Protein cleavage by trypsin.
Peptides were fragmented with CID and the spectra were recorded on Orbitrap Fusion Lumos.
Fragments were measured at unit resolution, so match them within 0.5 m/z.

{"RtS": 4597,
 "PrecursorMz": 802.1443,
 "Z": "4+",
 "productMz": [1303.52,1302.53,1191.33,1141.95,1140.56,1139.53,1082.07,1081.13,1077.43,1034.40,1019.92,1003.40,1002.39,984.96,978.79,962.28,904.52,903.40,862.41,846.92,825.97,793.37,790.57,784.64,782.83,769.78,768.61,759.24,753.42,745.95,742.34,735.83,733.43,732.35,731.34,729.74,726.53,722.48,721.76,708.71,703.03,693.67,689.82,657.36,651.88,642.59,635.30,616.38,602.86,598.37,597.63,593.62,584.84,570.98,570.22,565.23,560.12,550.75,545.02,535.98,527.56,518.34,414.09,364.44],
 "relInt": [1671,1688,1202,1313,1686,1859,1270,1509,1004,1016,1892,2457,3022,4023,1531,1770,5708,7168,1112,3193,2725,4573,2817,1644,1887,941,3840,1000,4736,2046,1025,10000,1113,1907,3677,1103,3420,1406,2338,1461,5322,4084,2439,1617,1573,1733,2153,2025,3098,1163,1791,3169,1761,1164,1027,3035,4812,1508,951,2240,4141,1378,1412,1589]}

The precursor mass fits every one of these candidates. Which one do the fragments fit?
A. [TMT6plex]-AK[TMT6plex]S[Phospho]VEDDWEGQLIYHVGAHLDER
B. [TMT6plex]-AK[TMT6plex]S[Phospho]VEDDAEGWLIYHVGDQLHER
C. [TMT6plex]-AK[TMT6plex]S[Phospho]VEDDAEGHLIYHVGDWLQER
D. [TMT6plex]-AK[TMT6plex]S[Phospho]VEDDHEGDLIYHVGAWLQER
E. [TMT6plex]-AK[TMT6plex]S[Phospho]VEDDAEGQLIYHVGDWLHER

Option C, [TMT6plex]-AK[TMT6plex]S[Phospho]VEDDAEGHLIYHVGDWLQER.

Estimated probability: 99%
Labelled peaks:
mz,ion
364.44,b(3)-98^2
414.09,y(3)-18 or b(4)-98^2
527.56,b(5)^2 or b(11)-98^3
535.98,b(6)-98^2
560.12,b(11)^3
565.23,b(12)-98^3
570.22,y(9)^2
584.84,b(6)^2
593.62,b(7)-98^2
602.86,b(13)-98^3
651.88,y(10)^2
689.82,b(14)^3
693.67,b(9)-98^2
708.71,y(11)^2
721.76,b(10)-98^2
731.34,y(5)
732.35,y(5) 13C
735.83,b(16)-98^3 or b(15)^3
742.34,b(9)^2
768.61,b(16)^3
790.57,b(11)-98^2
793.37,b(18)-98^3
825.97,b(18)^3
846.92,b(12)-98^2
862.41,y(14)^2
903.40,y(7)
984.96,b(14)-98^2
1002.39,y(8)
1003.40,y(8) 13C
1019.92,y(17)^2
1034.40,b(14)^2
1077.43,y(18)^2
1139.53,y(9)
1140.56,y(9) 13C
1141.95,y(19)^2
1191.33,y(20)^2
1302.53,y(10)
1303.52,y(10) 13C